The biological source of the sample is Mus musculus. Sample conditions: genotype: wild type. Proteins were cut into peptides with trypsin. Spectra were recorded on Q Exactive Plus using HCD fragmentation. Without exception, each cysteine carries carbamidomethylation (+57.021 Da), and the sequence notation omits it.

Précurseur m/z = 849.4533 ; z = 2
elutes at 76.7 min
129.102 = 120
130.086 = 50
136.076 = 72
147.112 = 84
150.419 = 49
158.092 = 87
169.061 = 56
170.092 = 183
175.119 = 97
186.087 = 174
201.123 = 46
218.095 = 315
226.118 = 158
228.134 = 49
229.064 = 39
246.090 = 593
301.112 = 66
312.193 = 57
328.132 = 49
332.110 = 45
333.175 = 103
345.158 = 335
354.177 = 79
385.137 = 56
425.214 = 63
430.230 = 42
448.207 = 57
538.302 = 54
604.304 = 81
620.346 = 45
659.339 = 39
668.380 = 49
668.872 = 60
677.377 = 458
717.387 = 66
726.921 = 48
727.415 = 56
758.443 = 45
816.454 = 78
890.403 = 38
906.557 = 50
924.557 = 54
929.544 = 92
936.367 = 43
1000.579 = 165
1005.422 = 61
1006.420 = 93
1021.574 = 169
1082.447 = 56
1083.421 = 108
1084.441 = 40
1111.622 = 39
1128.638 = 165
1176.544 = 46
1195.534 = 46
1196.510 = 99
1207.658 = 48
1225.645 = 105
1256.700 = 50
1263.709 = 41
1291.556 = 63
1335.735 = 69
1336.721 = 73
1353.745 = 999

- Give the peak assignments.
  129.10: y1-H2O | 130.09: y1-NH3 | 147.11: y1 | 218.10: a2 | 226.12: internal-PQ | 229.06: b2-NH3 | 246.09: b2 | 328.13: b3-NH3 | 333.18: y3 | 345.16: b3 | 354.18: internal-PQQ | 425.21: internal-PQQA | 448.21: y4 | 604.30: y5 | 620.35: y11-NH3 2+ | 668.38: y12-H2O 2+ | 668.87: y12-NH3 2+ | 677.38: y12 2+ | 717.39: y6 | 726.92: y13 2+ | 816.45: y7 | 929.54: y8 | 1000.58: y9 | 1111.62: y10-NH3 | 1128.64: y10 | 1256.70: y11 | 1335.74: y12-H2O | 1336.72: y12-NH3 | 1353.75: y12

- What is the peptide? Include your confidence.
  NMVPQQALVIRDGEK, high, 99%

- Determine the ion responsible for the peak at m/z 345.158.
  m/z 345.158 is labelled b3, which refers to the first 3 residues (NMV), charge 1+.

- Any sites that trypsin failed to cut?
  The sequence shows 1: after R11.

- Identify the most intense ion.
  The peak at m/z 1353.745 belongs to y12, i.e. the last 12 residues (PQQALVIRDGEK), charge 1+.